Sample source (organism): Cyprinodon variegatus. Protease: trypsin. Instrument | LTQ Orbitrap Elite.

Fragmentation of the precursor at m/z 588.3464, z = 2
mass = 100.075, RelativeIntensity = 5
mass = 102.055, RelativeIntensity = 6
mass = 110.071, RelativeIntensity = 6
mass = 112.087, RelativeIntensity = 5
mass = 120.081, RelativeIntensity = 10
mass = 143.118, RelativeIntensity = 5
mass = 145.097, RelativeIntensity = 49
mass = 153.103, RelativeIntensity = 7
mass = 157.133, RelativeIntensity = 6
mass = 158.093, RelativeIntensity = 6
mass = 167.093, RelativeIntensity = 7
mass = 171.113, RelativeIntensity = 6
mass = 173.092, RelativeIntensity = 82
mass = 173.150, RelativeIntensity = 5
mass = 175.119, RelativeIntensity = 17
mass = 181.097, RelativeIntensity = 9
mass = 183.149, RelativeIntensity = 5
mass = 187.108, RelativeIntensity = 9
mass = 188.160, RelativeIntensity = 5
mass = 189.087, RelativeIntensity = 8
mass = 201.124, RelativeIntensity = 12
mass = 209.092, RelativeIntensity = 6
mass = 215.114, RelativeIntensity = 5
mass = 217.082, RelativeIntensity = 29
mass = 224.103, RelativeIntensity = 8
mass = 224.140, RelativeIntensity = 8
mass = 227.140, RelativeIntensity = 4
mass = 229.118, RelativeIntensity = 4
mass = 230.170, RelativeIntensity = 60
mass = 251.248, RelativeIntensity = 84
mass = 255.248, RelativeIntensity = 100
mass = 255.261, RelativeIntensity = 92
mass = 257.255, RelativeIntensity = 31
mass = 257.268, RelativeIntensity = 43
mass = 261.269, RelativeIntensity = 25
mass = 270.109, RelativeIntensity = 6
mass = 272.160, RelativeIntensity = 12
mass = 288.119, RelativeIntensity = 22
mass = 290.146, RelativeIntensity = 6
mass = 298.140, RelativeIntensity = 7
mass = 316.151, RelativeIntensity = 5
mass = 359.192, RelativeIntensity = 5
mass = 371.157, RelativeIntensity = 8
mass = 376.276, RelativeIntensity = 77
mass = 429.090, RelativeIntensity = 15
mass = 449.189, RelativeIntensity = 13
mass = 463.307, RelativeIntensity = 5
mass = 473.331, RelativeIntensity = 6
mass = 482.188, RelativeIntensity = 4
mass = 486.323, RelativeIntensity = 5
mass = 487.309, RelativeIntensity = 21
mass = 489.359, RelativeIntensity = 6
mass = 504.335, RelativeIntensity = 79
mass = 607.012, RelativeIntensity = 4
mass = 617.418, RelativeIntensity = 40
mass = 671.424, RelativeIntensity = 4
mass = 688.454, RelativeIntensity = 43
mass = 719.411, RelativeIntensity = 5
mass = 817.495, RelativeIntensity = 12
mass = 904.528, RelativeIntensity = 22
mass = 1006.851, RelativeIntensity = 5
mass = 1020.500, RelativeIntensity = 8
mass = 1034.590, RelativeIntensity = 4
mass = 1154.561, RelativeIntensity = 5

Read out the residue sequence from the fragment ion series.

Precursor at m/z 588.3464 and 2+, hence neutral mass 1174.678 Da.

y series, reading in from the C-terminus, initial value water plus a proton (19.018):
y1 376.276: +357.258 = K(+229.16)
y2 504.335: +128.059 = Q
y3 617.418: +113.083 = L/I
y4 688.454: +71.036 = A
y5 817.495: +129.041 = E
y6 904.528: +87.033 = S
The gap from the last y ion to the whole peptide (MH+) is 271.16, which corresponds to a gap, not read here

The b series goes from the N-terminus, and its starting value is a proton (1.007):
b2 173.092: +172.085 = possibly A + T (order not shown)
b3 272.160: +99.068 = V
b4 359.192: +87.032 = S

Sequence with mass gaps: <gap 172.085>VSEALQK[TMT6plex]. Mass does not tell L from I, so L stands for either.

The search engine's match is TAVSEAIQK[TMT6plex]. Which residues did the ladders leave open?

172.085: TA, 172.085 by calculation
The peptide's calculated mass is 1174.676 Da.

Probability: 0.99
Annotated peaks: 102.055 E immonium, 145.097 a2, 173.092 b2, 230.170 whole tag, 270.109 internal SEA-H2O, 272.160 b3, 288.119 internal SEA, 298.140 internal VSE-H2O, 316.151 internal VSE, 359.192 b4, 376.276 y1, 486.323 y2-H2O, 487.309 y2-NH3, 504.335 y2, 617.418 y3, 671.424 y4-NH3, 688.454 y4, 817.495 y5, 904.528 y6